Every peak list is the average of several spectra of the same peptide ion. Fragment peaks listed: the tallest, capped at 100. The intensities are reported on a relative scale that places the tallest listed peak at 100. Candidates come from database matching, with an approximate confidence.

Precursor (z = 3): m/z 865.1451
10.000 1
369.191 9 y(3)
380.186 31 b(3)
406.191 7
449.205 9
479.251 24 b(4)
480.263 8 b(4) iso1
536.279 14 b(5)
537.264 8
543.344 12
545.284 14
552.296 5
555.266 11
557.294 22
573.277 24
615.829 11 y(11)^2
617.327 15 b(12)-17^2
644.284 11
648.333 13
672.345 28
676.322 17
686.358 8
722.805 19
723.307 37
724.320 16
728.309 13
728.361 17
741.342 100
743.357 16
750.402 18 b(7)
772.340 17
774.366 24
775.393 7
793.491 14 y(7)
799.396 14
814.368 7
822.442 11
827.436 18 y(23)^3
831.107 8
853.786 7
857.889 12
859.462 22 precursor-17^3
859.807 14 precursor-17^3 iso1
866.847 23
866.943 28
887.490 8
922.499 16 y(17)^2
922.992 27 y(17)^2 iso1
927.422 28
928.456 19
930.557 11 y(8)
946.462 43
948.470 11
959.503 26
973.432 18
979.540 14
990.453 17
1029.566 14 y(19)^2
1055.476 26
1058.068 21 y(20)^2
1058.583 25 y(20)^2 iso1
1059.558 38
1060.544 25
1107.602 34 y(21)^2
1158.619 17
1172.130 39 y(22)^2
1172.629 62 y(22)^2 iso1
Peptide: LHEVGTLAQITSIQGDHVVLLGHR - 90%
Elemental formula: C114H189N35O34; Intensity explained: 34%; Source protein: Lon protease homolog, mitochondrial (LON2, P93648); Organism: Zea mays

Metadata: Sampled organism(s): Zea mays. Fragmentation | CID.